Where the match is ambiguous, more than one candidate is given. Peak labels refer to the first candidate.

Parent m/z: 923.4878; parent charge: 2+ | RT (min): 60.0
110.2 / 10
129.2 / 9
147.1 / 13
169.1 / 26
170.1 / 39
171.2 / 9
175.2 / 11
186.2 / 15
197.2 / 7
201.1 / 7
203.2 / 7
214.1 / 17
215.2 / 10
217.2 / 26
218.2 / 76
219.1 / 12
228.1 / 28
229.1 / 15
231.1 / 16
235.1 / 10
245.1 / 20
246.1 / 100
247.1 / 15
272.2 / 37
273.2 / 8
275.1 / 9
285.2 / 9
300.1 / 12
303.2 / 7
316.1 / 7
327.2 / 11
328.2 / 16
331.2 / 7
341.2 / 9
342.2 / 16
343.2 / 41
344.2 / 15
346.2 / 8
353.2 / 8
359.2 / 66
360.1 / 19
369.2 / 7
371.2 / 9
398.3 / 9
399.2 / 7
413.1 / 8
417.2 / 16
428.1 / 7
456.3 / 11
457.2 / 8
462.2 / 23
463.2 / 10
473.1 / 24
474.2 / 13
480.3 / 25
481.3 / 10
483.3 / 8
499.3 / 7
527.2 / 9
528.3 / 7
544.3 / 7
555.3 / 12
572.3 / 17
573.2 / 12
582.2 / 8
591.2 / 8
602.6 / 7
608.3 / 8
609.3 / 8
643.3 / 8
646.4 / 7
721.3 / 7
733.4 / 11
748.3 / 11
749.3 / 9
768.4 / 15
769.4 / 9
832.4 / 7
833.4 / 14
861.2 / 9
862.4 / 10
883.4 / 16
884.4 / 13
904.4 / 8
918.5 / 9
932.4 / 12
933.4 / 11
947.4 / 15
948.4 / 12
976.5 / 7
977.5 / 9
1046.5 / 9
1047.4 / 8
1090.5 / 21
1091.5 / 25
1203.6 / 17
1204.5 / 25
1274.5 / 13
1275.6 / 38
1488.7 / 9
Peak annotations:
* 147.1 = y1 +K
* 343.2 = y3 +PV
* 480.3 = y4 +H
* 608.3 = y5 +Q
* 721.3 = y6 +L
* 976.5 = y9 +N(-nh3)GT
* 1090.5 = y10 +N
* 1203.6 = y11 +L
* 602.6 = y11²⁺
* 359.2 = b3 +NMI
* 473.1 = b4 +N
* 572.3 = b5 +V
* 643.3 = b6 +A
* 462.2 = y4-H2O
* 591.2 = y5-NH3
* 341.2 = b3-H2O
* 555.3 = b5-NH3
* 218.2 = a2
* 331.2 = a3
* 544.3 = a5
* 228.1 = y2-H2O or b2-H2O
* 246.1 = b2 or y2
* 110.2 = immonium H
* 360.1 = b3 13C
* 481.3 = y4 13C
Possible sequences:
  NMINVALNN(-nh3)GTLQHPVK (prob. 0.40)
  NMINVALN(-nh3)NGTLQHPVK (prob. 0.25)
  something unlisted (prob. 0.35)
The site of the modification is ambiguous.

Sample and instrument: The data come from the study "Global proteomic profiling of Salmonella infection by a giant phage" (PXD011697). The sample analysed here came from Salmonella phage SPN3US. Conditions of this sample: material: cells; medium: M9CA medium with glucose. Enzyme used for proteolysis: trypsin. Data acquired on Orbitrap Fusion Lumos. Low-resolution MS/MS; allow 0.5 m/z on fragment masses.